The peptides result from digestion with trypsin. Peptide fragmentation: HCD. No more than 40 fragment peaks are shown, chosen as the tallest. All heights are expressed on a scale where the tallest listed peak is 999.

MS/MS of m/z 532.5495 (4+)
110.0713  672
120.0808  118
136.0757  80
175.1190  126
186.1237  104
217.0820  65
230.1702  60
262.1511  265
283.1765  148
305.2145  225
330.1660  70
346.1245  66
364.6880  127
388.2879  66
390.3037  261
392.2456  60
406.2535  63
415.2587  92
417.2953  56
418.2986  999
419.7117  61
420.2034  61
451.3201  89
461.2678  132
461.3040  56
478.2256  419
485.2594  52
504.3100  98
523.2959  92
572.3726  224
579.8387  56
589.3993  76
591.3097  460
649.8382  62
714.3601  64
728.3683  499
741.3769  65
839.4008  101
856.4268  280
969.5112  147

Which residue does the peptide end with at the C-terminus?
Arginine (R).

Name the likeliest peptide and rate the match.
IPGK(tmtpro)ETDLLQHLSESR
Confidence: firm

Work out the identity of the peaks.
175.1190 is y(1), 262.1511 is y(2), 478.2256 is y(4), 591.3097 is y(5), 728.3683 is y(6), 364.6880 is y(6)^2, 856.4268 is y(7), 969.5112 is y(8), 485.2594 is y(8)^2, 649.8382 is y(11)^2, 714.3601 is y(12)^2, 415.2587 is b(5)^2, 523.2959 is b(7)^2, 579.8387 is b(8)^2, 839.4008 is y(7)-17, 419.7117 is y(7)-18^2, 420.2034 is y(7)-17^2, 406.2535 is b(5)-18^2, 217.0820 is int. TD, 330.1660 is int. TDL, 346.1245 is int. ETD, 110.0713 is imm. H, 305.2145 is tag ion

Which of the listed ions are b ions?
b5, b7 and b8.

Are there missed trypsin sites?
Total missed: 1 (after K4).